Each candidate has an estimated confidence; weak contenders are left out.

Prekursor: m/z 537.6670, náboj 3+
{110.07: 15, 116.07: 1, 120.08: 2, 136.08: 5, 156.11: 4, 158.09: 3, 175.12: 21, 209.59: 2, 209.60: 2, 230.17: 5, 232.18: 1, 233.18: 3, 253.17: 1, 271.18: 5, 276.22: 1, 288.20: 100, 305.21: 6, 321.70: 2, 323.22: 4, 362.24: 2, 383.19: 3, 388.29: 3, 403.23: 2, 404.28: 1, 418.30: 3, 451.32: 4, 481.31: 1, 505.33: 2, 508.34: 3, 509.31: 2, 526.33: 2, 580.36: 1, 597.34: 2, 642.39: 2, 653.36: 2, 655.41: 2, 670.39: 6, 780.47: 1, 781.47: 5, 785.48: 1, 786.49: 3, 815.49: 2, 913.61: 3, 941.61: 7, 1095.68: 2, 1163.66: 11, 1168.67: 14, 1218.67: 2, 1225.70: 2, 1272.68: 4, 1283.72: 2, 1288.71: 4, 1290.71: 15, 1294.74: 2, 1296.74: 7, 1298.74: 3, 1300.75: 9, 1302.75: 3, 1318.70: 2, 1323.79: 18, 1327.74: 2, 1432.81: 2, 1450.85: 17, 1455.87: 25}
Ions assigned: imm. F 120.08, y1-NH3 158.09, y1 175.12, y2-NH3 271.18, y2 288.20, cleaved tag 305.21, b1 362.24, PGLD internal 383.19, y3 403.23, a2 481.31, b2 509.31, y6-NH3 653.36, y6 670.39, a3 913.61, b3 941.61, b5 1095.68, b7 1323.79
What it could be:
#1 (tmtpro)-GFK(tmtpro)PGLDIR (0.99)
PTMs: a TMTpro tag on the N-terminus and a TMTpro tag on K3 | Theoretical neutral mass: 1609.9801 Da | Precursor mass error: -0.6 ppm | Bonds covered: 7 of 8 | Measured neutral mass: 1609.979 Da

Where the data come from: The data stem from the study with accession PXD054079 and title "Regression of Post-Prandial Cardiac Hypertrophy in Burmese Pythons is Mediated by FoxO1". Source species: Python bivittatus. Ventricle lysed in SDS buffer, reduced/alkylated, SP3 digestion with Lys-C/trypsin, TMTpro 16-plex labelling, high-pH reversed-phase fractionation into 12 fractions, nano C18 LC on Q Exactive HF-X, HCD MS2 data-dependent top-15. The digesting enzyme was trypsin. MS instrument: Q Exactive HF-X. Fragment m/z values are singly charged equivalents where a charge could be assigned, and as recorded otherwise.